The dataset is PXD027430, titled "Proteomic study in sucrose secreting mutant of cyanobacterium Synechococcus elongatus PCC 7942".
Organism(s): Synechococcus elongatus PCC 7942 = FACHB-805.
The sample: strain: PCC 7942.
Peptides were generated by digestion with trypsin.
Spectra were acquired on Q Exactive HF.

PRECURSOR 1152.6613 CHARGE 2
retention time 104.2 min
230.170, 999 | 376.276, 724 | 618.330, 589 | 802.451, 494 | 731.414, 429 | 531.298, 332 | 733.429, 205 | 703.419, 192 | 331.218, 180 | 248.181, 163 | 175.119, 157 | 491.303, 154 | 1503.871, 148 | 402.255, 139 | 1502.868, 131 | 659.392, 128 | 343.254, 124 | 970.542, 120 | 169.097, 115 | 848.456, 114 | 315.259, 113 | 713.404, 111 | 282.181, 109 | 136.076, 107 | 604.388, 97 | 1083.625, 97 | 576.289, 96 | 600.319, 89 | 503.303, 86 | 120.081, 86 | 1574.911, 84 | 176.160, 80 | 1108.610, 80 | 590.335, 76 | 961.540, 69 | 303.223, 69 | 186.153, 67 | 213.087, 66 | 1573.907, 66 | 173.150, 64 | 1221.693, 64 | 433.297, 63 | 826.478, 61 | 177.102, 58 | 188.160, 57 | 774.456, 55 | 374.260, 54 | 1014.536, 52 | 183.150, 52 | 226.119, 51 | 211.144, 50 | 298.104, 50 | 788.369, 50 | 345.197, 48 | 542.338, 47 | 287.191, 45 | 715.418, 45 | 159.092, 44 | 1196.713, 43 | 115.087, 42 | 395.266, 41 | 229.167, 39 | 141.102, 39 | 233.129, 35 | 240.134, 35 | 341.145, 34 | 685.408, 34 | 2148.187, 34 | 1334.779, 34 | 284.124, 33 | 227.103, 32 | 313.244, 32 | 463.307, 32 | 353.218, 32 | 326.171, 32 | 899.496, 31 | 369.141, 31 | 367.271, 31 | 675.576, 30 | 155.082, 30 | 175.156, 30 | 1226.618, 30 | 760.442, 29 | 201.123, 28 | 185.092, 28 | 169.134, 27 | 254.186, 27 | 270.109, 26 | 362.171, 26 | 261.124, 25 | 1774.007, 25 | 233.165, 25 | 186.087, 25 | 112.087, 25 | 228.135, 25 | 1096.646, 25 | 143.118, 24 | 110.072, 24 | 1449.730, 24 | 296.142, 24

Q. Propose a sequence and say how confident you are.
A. {"[TMT6plex]-TAESIAPAILFIDELDK[TMT6plex]": "99%"}

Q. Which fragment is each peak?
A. {"cleaved tag": 230.17, "y1": 376.28, "b4": 618.33, "b6": 802.45, "b5": 731.41, "b3": 531.30, "y4": 733.43, "a5": 703.42, "b1": 331.22, "y2": 491.30, "y11 iso1": 1503.87, "b2": 402.26, "y11": 1502.87, "b8": 970.54, "int AP": 169.10, "y5": 848.46, "b5-H2O": 713.40, "int IAP": 282.18, "y3": 604.39, "b9": 1083.63, "b4-H2O": 600.32, "a3": 503.30, "immonium F": 120.08, "y12 iso1": 1574.91, "y7": 1108.61, "a4": 590.34, "y6": 961.54, "a1": 303.22, "y12": 1573.91, "y8": 1221.69, "a6": 774.46, "a2": 374.26, "int PAILF": 542.34, "y4-H2O": 715.42, "b10": 1196.71, "int PAIL": 395.27, "int AP-CO": 141.10, "int APA": 240.13, "y9": 1334.78, "int IAPA": 353.22, "b7": 899.50, "int SI": 201.12, "y14": 1774.01}

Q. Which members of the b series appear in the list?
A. b1, b2, b3, b4, b5, b6, b7, b8, b9 and b10.

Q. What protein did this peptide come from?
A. Uncharacterized AAA domain-containing protein ycf46 (Synpcc7942_0417, Q31R70), residues 314 to 330.

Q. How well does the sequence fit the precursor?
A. Taking 1152.6588 as the calculated m/z, the error equals +2.2 ppm.